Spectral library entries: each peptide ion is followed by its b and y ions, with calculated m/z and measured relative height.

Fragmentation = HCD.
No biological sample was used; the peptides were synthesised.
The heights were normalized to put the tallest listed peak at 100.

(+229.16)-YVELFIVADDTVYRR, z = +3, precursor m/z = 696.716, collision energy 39
734.429   100 b4
881.497   85 b5
347.703   83 y5(2+)
405.217   69 y6(2+)
621.345   64 b3
175.119   52 y1
994.581   27 b6
393.234   20 b1
809.426   17 y6
694.399   15 y5
492.302   13 b2
547.783   11 y9(2+)
848.457   11 y14(2+)
498.249   10 y8(2+)
957.514   10 b14(2+)
494.283   8 y3
593.352   8 y4
604.325   7 y10(2+)
677.859   6 y11(2+)
297.180   5 y4(2+)
798.923   5 y13(2+)
1093.650   5 b7
924.453   4 y7
1164.687   4 b8
1279.714   4 b9
331.220   2 y2

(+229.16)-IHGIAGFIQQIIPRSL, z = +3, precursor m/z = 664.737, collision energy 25
472.288   100 y4
647.877   97 b10(2+)
463.276   60 b7(2+)
704.419   53 b11(2+)
585.372   52 y5
389.742   39 b6(2+)
583.848   39 b9(2+)
698.456   39 y6
826.515   34 y7
954.573   34 y8
519.819   30 b8(2+)
1038.630   27 b8
925.546   21 b7
760.961   18 b12(2+)
361.232   13 b5(2+)
778.477   10 b6
650.419   8 b4
1067.657   8 y9
325.713   7 b4(2+)
477.790   7 y8(2+)
721.456   7 b5
413.761   6 y7(2+)
809.488   6 b13(2+)

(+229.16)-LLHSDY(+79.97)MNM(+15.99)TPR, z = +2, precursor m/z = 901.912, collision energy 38
343.254   100 b1
456.338   70 b2
272.172   55 y2
795.456   25 b5
593.397   24 b3
519.747   18 b6(2+)
373.219   15 y3
175.119   13 y1
642.288   11 b8(2+)
680.429   6 b4
520.255   5 y4
1008.368   4 y7
585.267   3 b7(2+)
1038.486   3 b6
1169.526   3 b7
674.247   2 y10(2+)
715.806   2 b9(2+)
1210.427   2 y9

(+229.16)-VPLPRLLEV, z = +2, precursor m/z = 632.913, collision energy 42
329.239   100 b1
936.588   83 y8
539.375   48 b3
396.768   19 b5(2+)
726.451   15 y6
426.291   7 b2
574.374   5 b8(2+)
509.852   4 b7(2+)
839.535   4 y7
453.310   3 b6(2+)
118.086   2 y1
247.129   2 y2
360.213   1 y3
629.398   1 y5
792.529   1 b5